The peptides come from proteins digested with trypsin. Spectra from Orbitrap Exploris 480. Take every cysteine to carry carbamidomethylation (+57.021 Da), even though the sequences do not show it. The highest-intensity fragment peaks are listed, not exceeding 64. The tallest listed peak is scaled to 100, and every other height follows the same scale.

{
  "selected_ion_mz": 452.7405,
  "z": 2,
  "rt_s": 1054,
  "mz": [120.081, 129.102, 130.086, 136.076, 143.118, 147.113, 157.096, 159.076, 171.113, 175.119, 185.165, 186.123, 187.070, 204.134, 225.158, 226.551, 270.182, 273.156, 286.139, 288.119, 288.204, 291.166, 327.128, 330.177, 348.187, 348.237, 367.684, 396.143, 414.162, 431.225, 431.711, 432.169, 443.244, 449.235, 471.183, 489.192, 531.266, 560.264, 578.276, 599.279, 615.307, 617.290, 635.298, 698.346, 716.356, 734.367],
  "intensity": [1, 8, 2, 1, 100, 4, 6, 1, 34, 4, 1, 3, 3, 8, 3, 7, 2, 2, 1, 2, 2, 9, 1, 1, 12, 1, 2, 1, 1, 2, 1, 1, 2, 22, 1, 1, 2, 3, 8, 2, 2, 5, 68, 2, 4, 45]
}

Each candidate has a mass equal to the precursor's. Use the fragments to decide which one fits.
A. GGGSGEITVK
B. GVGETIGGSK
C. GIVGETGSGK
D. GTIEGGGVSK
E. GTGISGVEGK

Choice C, GIVGETGSGK. Looking at matched b and y ions, we get 1 for A, 4 for B, 11 for C, 2 for D and 3 for E.

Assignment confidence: 99%
Fragment annotation: 129.10 = y1-H2O, 130.09 = y1-NH3, 143.12 = a2, 147.11 = y1, 157.10 = internal-VG, 159.08 = internal-TG, 171.11 = b2, 186.12 = y2-H2O, 187.07 = internal-GE, 204.13 = y2, 270.18 = b3, 273.16 = y3-H2O, 286.14 = internal-VGE, 288.12 = internal-GET, 291.17 = y3, 330.18 = y4-H2O, 348.19 = y4, 367.68 = y8 2+, 431.23 = y5-H2O, 449.24 = y5, 560.26 = y6-H2O, 578.28 = y6, 617.29 = y7-H2O, 635.30 = y7, 716.36 = y8-H2O, 734.37 = y8